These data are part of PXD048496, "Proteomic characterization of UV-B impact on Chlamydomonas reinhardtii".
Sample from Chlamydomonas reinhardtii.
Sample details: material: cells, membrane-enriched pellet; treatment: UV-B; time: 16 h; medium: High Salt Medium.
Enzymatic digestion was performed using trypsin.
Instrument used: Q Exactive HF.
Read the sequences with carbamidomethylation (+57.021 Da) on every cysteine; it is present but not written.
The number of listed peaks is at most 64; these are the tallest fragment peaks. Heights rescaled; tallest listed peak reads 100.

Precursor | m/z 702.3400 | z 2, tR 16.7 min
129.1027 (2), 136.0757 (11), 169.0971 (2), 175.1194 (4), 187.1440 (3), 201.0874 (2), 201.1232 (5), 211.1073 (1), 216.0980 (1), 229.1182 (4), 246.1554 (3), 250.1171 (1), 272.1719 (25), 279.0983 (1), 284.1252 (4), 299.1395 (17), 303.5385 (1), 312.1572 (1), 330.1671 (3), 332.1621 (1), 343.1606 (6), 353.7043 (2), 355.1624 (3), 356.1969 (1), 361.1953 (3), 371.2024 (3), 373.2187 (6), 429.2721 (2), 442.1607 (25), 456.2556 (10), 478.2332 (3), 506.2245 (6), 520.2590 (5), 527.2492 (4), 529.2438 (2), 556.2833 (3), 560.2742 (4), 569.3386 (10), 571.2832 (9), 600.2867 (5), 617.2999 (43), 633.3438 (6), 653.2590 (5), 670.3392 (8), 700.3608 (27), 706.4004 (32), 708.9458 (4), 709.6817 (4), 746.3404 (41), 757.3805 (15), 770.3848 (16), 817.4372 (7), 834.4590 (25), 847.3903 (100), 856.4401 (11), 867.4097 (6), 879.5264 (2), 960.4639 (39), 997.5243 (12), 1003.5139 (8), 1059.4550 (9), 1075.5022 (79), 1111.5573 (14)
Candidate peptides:
1. (fo)-TVNYQHIM(ox)PTR	tentative, 40%
Precursor neutral mass: 1402.665 Da
Identified fragments: Y immonium at 136.0757; y1 at 175.1194; a2 at 201.1232; b2-H2O at 211.1073; b2 at 229.1182; b3 at 343.1606; y3-NH3 at 356.1969; y3 at 373.2187; y4-CH4SO at 456.2556; a4 at 478.2332; b4 at 506.2245; y4 at 520.2590; y5-CH4SO at 569.3386; y5 at 633.3438; precursor-CH4SO(2+) at 670.3392; y6-CH4SO at 706.4004; y7-CH4SO at 834.4590; b7-NH3 at 867.4097; y8-CH4SO at 997.5243; y9-CH4SO at 1111.5573